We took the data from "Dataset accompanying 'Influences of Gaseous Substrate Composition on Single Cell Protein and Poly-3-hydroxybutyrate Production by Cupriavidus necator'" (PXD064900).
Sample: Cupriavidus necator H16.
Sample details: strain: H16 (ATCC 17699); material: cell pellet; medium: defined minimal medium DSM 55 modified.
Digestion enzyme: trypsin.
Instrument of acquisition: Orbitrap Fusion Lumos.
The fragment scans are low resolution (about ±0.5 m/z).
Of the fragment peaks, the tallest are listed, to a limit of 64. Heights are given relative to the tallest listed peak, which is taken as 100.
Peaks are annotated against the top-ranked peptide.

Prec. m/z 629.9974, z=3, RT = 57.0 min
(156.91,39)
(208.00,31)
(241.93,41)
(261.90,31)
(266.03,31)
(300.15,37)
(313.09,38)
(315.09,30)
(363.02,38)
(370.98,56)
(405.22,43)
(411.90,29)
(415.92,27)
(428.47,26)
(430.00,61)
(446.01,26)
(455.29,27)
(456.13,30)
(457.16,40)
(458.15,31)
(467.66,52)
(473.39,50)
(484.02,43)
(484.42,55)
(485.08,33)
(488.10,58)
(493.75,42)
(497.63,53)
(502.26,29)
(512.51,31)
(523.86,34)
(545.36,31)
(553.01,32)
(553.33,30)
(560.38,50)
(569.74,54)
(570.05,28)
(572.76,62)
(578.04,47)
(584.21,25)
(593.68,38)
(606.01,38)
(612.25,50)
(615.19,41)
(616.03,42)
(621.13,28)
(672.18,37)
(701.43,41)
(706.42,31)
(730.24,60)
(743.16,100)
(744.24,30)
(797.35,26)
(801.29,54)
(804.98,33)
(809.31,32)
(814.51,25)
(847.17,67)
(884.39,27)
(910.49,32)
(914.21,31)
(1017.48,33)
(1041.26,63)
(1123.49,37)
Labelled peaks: 315.09 is y3 +PAK; 457.16 is y5 +AA; 615.19 is y7 +SA; 743.16 is y9 +AG; 493.75 is y12(2+) +TAA; 801.29 is b8; 502.26 is b10(2+) +TT; 797.35 is y10-NH3; 884.39 is b9-H2O; 672.18 is y8 or y16(2+); 744.24 is y9 M+1
Assignment: SKIESAANTTAAAGSAAAPAK
Confidence: very strong, 99%
Formula: C78H134N24O30 | Calculated monoisotopic mass: 1886.9698 Da | Explained intensity: 18% | Cleavages seen: 7 of 20 | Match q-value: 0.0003 | Protein's organism: Cupriavidus necator | Neutral mass: 1886.970 Da | Order not shown by the fragments: S1-N8, A13-G14, S15-A16, P19-K21